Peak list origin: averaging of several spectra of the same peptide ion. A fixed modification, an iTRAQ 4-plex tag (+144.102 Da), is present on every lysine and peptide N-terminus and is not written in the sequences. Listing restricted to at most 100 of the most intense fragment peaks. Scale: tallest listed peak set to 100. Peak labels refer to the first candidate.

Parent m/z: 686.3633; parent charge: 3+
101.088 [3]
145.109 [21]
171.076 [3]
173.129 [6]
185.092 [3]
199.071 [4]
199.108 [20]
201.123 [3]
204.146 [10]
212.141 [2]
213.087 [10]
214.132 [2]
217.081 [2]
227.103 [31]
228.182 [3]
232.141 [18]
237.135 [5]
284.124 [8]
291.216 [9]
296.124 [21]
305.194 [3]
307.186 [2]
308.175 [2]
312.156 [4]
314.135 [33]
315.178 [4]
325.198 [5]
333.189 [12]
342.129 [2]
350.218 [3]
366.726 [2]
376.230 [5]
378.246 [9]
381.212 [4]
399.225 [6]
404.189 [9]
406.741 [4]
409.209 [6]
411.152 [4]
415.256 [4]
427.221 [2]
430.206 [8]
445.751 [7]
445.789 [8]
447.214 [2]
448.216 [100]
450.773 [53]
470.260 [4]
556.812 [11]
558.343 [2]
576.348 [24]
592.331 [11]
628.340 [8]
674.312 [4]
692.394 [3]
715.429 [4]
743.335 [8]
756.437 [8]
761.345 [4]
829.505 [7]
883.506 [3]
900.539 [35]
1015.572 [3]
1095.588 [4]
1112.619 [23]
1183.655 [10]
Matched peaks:
291.216: y1 +K
378.246: y2 +S
576.348: y4 +PT
366.726: y5^2+ +R
829.505: y6 +P
415.256: y6^2+
900.539: y7 +A
450.773: y7^2+
1015.572: y8 +D
1112.619: y9 +P
556.812: y9^2+
1183.655: y10 +A
592.331: y10^2+
692.394: y12^2+ +SI
232.141: b1 +S
333.189: b2 +T
448.216: b3 +D
674.312: b5 +PE
761.345: b6 +S
558.343: y4-18
715.429: y5-17
406.741: y6-17^2+
883.506: y7-17
1095.588: y9-17
315.178: b2-18
430.206: b3-18
743.335: b6-18
204.146: a1
305.194: a2
173.129: int SI-28
185.092: int DP-28
199.071: int TD-18
199.108: int PT
201.123: int SI
213.087: int DP
217.081: int TD
227.103: int PE
284.124: int APD
296.124: int TDP-18
314.135: int TDP
325.198: int APR
342.129: int DPE
427.221: int PESI
145.109: intact tag
Peptide: STDPESIAPDAPRPTSK (0.99)
Formula: C82[13C]6H145N23[15N]2O31
Intensity explained: 85%
Cleavages seen: 14 of 16
Protein: Magnesium-chelatase subunit ChlD, chloroplastic (CHLD, Q9SJE1)
Protein positions: 673-689
Order not fixed by the main ion series: P4-E5, P14-T15

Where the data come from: Species sampled: Arabidopsis thaliana. Ion dissociation was performed by HCD.